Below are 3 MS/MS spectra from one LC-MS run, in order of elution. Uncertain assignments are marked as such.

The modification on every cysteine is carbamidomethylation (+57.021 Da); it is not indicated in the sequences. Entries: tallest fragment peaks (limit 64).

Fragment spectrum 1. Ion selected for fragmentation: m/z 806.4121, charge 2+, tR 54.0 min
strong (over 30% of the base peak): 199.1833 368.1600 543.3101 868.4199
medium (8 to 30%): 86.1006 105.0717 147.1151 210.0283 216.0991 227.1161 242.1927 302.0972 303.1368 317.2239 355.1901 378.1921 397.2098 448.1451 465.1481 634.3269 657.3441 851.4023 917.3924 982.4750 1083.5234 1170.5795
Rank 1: LISQSTNPNNPEGLK
Probability: 0.99
Modified residues: none | Intensity explained: 54% | Bond coverage: 8 of 14 | Termini: one end was not made by the enzyme
Fragment annotation:
147.1151,y1
317.2239,y3
543.3101,y5
657.3441,y6
868.4199,y8
982.4750,y9
1083.5234,y10
1170.5795,y11
851.4023,y8-NH3
199.1833,a2
216.0991,int. SQ
397.2098,int. PEGL

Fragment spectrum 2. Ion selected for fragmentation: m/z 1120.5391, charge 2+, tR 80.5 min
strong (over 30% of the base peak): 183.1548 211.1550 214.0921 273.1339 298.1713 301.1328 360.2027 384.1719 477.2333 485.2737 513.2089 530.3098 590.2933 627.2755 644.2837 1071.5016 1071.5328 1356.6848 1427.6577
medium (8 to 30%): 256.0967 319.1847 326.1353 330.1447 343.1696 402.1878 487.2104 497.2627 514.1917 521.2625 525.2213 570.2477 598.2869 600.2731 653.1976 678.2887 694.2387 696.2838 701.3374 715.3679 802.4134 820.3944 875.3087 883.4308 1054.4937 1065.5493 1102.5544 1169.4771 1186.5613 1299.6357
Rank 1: PISGSAVNSAGIDNNQANAVQGR
Probability: 0.90
Modified residues: none | Intensity explained: 29% | Bond coverage: 9 of 22 | Termini: one end was not made by the enzyme
Fragment annotation:
360.2027,y3
530.3098,y5
715.3679,y7
1071.5328,y10
1186.5613,y11
1299.6357,y12
1356.6848,y13
1427.6577,y14
298.1713,b3
343.1696,y3-NH3
1054.4937,y10-NH3
183.1548,a2
330.1447,int. NSAG

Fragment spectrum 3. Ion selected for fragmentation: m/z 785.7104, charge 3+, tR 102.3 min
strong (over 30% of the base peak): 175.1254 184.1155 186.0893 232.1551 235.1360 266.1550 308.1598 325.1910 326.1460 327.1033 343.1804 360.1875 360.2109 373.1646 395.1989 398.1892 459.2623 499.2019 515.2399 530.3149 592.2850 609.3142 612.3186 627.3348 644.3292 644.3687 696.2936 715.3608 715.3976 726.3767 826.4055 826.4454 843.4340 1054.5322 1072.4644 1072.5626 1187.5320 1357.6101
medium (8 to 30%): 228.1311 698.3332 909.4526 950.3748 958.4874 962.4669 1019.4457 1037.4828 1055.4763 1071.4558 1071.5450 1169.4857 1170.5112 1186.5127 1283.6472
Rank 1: NPISGSAVNSAGIDNN(+0.98)QANAVQGR
Probability: 0.80
Could also be: NPISGSAVNSAGIDN(+0.98)NQANAVQGR 0.05
The doubt is over which residue is modified.
Fragment annotation for the leading candidate:
175.1254,y1
360.1875,y3
459.2623,y4
530.3149,y5
644.3292,y6
715.3976,y7
843.4340,y8
958.4874,y9
1187.5320,y11
1357.6101,y13
1072.5626,y22++
325.1910,b3
726.3767,b8
1055.4763,b12
1283.6472,b14
343.1804,y3-NH3
627.3348,y6-NH3
698.3332,y7-NH3
826.4055,y8-NH3
1169.4857,y11-H2O
1170.5112,y11-NH3
308.1598,b3-NH3
395.1989,b4-NH3
609.3142,b7-H2O
909.4526,b10-H2O
1037.4828,b12-H2O
186.0893,int. AN
228.1311,int. VQ

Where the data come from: Bacterial cell lysates digested with trypsin, with phosphopeptide analysis; LC-MS/MS on Q Exactive and TripleTOF 5600 instruments. Recorded for this sample: organism: Helicobacter pylori. Proteins were cut into peptides with trypsin.